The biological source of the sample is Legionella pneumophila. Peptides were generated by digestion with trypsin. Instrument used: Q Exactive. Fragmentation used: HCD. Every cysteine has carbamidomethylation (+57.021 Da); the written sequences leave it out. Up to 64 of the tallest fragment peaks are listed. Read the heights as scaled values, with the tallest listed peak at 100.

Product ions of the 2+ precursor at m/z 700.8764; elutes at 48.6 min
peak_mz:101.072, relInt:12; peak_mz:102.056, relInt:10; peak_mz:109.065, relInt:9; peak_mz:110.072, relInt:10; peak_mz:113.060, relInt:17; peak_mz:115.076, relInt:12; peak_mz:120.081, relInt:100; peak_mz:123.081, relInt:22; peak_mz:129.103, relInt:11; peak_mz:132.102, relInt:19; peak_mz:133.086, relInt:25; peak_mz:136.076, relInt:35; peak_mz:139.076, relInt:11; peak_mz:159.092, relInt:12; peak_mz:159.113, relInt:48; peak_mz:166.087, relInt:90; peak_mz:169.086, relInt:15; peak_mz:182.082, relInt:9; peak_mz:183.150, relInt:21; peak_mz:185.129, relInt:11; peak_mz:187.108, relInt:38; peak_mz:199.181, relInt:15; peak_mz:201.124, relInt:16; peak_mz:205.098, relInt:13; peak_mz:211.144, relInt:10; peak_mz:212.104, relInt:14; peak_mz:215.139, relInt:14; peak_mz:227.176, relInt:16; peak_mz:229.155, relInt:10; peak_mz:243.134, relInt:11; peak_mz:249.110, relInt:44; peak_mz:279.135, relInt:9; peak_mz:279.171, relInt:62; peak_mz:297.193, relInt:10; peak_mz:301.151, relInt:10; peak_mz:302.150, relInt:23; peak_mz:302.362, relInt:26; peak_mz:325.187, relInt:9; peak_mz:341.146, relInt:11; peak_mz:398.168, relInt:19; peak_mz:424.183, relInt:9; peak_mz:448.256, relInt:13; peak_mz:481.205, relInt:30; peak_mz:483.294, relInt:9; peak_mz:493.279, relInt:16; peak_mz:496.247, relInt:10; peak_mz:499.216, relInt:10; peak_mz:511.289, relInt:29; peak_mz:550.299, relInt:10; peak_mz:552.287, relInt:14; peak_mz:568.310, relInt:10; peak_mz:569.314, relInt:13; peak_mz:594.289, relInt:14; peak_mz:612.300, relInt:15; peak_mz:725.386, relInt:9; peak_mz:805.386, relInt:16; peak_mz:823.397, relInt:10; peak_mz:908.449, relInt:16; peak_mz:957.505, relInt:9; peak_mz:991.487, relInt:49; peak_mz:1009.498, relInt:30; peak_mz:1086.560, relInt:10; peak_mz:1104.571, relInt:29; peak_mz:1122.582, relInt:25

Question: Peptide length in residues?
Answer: The peptide has 14 residues.

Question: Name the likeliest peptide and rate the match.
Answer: SVGGPIGPNETLIF, probability 99%

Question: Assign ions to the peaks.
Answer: 102.056 -> imm. E, 120.081 -> imm. F, 159.113 -> a2, 166.087 -> y1, 183.150 -> int. PI-CO, 187.108 -> b2, 199.181 -> int. LI-CO, 211.144 -> int. PI, 212.104 -> int. PN, 215.139 -> int. TL, 227.176 -> int. LI, 279.171 -> y2, 301.151 -> b4, 325.187 -> int. GGPI, 341.146 -> int. PNE, 398.168 -> int. GPNE, 483.294 -> a6, 493.279 -> b6-H2O, 511.289 -> b6, 550.299 -> b7-H2O, 568.310 -> b7, 908.449 -> b10, 991.487 -> b11-H2O, 1009.498 -> b11, 1104.571 -> b12-H2O, 1122.582 -> b12

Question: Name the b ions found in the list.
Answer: b2, b4, b6, b7, b10, b11 and b12.